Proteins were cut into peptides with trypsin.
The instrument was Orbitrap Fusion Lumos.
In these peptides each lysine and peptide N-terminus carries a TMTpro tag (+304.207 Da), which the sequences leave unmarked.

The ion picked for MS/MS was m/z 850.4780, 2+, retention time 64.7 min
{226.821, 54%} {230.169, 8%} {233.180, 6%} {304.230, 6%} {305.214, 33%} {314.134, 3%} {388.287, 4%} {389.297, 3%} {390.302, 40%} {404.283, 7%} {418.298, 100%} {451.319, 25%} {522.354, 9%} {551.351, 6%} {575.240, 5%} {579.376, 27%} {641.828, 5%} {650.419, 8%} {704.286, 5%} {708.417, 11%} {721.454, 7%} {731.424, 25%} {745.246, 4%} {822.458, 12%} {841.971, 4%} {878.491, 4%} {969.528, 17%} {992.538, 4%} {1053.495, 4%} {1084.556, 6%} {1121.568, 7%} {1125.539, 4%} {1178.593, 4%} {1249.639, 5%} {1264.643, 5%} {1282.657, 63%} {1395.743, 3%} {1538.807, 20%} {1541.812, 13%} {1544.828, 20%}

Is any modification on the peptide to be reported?
No, nothing to report.

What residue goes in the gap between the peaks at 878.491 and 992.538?
Gap: 114.047 | Match: asparagine (N) | Residue mass: 114.043

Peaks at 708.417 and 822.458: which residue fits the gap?
A gap of 114.041 fits asparagine (N), residue mass 114.043.

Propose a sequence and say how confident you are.
LPTDFNEGAK (99%)

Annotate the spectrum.
m/z 305.214: cleaved tag
m/z 314.134: int. PTD
m/z 390.302: a1
m/z 418.298: b1
m/z 451.319: y1
m/z 522.354: y2
m/z 575.240: int. PTDFN
m/z 579.376: y3
m/z 641.828: y9²⁺
m/z 704.286: int. PTDFNE
m/z 708.417: y4
m/z 731.424: b4
m/z 822.458: y5
m/z 841.971: precursor-NH3²⁺
m/z 878.491: b5
m/z 969.528: y6
m/z 992.538: b6
m/z 1084.556: y7
m/z 1121.568: b7
m/z 1178.593: b8
m/z 1249.639: b9
m/z 1264.643: y9-H2O
m/z 1282.657: y9

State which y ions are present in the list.
y1, y2, y3, y4, y5, y6, y7 and y9.

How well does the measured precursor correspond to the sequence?
Error -1.4 ppm vs. calculated m/z 850.4792.

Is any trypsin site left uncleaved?
None.

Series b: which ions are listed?
b1, b4, b5, b6, b7, b8 and b9.